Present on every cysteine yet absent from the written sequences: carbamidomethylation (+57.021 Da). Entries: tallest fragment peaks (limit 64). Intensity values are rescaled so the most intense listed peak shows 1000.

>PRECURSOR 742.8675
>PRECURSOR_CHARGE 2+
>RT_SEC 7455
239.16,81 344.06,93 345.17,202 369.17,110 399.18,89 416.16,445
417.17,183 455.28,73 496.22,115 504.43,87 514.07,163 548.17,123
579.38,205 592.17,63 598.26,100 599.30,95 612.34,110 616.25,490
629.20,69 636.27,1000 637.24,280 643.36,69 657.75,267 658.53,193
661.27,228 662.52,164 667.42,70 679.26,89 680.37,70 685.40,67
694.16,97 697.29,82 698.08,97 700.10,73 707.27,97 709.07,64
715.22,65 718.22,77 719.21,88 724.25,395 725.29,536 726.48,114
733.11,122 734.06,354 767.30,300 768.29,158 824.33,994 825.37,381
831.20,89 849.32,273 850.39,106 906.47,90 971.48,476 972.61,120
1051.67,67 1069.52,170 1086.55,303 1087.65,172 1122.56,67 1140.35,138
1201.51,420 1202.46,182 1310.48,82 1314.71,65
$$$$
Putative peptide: VALDDFGMGYAGLR (0.99)
Monoisotopic mass: 1483.7129 Da
Precursor mass error: +5.0 ppm
Matched intensity: 64%
Source protein: Probable cyclic di-GMP phosphodiesterase PdeK (pdeK, P37649)
Location: 561-574
Taxon: Escherichia coli
Residues the ladder does not order: V1-A2, G12-L13
Annotation:
y3 345.17
b4 399.18
y4 416.16
b5-H2O 496.22
b5 514.07
y5 579.38
y11-H2O(2+) 592.17
y6 636.27
y6+i 637.24
b6-H2O 643.36
y12(2+) 657.75
b6 661.27
b7 718.22
parent-H2O(2+) 734.06
y7 767.30
y7+i 768.29
y8 824.33
y8+i 825.37
b8 849.32
b8+i 850.39
b9 906.47
y9 971.48
y9+i 972.61
y10 1086.55
y10+i 1087.65
b11-H2O 1122.56
b11 1140.35
y11 1201.51
y11+i 1202.46
b13 1310.48
y12 1314.71

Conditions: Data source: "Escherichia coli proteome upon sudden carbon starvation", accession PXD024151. Species sampled: Escherichia coli. Recorded for this sample: material: cells. Cleavage enzyme: trypsin. Note that the data were acquired on LTQ Orbitrap Elite with CID fragmentation. Low-resolution MS/MS; allow 0.5 m/z on fragment masses.